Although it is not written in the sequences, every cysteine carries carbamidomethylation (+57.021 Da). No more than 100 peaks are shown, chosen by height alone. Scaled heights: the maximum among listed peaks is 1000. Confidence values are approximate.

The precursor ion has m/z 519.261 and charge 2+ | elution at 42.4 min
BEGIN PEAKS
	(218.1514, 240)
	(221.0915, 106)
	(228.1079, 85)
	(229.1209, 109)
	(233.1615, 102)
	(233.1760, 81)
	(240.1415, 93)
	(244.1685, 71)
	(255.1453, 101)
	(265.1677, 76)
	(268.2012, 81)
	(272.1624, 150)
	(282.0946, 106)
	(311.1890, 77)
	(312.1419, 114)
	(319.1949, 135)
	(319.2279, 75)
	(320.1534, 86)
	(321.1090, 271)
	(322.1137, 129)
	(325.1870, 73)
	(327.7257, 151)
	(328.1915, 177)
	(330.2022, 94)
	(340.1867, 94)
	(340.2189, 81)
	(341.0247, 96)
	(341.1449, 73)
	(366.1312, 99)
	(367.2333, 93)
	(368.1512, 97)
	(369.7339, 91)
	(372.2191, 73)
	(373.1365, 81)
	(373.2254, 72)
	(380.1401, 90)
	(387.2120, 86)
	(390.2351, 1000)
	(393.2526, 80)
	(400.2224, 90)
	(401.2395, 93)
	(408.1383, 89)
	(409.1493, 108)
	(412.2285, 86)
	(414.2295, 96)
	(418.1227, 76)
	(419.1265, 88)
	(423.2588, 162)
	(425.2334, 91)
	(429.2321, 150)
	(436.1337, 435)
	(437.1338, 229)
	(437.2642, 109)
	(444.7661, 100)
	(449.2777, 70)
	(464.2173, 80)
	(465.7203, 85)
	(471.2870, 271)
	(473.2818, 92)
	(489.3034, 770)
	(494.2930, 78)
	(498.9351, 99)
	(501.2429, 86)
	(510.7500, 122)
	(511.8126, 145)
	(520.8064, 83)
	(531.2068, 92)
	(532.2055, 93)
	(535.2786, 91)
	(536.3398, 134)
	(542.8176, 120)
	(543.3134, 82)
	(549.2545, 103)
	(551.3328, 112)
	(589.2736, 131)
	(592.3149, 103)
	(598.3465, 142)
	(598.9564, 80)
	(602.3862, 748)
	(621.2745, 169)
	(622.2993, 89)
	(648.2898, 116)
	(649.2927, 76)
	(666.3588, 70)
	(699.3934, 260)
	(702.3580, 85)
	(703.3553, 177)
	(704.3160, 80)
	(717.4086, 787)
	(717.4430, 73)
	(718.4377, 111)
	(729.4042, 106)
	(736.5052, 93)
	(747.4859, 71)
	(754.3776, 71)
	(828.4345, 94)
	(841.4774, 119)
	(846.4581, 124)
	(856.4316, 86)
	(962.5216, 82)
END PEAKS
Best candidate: (+27.99)-YEDLVATAK
Conf.: 85%
Elemental formula: C46H72N10O17 | Bond coverage: 7 of 8 | Neutral mass: 1036.507 Da | Residues the ladder does not order: A8-K9
Fragment matches:
- 390.24: y4
- 717.41: y7
- 489.30: y5
- 602.39: y6
- 436.13: b3
- 321.11: b2
- 471.29: y5-H2O
- 699.39: y7-H2O
- 218.15: y2
- 437.13: b3 M+1
- 272.16: VAT internal
- 319.19: y3
- 322.11: b2 M+1
- 846.46: y8
- 510.75: prec-NH3²⁺
- 648.29: b5
- 828.43: y8-H2O
- 531.21: b4-H2O
- 408.14: a3
- 418.12: b3-H2O
- 649.29: b5 M+1
- 372.22: y4-H2O

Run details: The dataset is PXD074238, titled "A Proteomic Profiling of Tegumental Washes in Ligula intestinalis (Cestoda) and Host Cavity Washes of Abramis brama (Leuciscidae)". Sample details: extract: PBS wash with protease inhibitors. Digested with trypsin. Acquired on timsTOF Pro.